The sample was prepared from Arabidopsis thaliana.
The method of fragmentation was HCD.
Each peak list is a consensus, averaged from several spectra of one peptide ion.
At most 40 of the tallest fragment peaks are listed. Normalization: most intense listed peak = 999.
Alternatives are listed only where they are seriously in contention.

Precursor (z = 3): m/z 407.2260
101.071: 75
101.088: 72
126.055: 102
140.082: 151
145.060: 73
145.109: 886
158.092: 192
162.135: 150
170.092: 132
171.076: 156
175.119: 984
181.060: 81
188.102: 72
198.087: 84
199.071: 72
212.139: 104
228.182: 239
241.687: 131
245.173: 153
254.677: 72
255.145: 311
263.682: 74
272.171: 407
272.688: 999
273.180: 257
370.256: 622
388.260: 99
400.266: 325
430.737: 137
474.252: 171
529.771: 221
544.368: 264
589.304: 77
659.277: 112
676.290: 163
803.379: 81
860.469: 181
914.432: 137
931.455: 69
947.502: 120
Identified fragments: 175.119 y_1 | 272.171 y_2 | 544.368 y_3 | 272.688 y_3++ | 860.469 y_7 | 430.737 y_7++ | 947.502 y_8 | 158.092 y_1-NH3 | 255.145 y_2-NH3 | 659.277 b_6-NH3 | 245.173 a_1 | 145.060 SG internal | 370.256 K[+144.1021]P internal | 101.071 Imm-Q | 145.109 intact tag
Rank 1: [+144.1021]-QSGGSDK[+144.1021]PR
Match confidence: 0.99
Modified residues: an iTRAQ 4-plex tag on the N-terminus and an iTRAQ 4-plex tag on K7
Chemical formula: C44[13C]6H86N16[15N]2O17
Calculated mass: 1218.6560 Da
Matched intensity: 63%
Bonds covered: 5 of 8
Protein's organism: Arabidopsis thaliana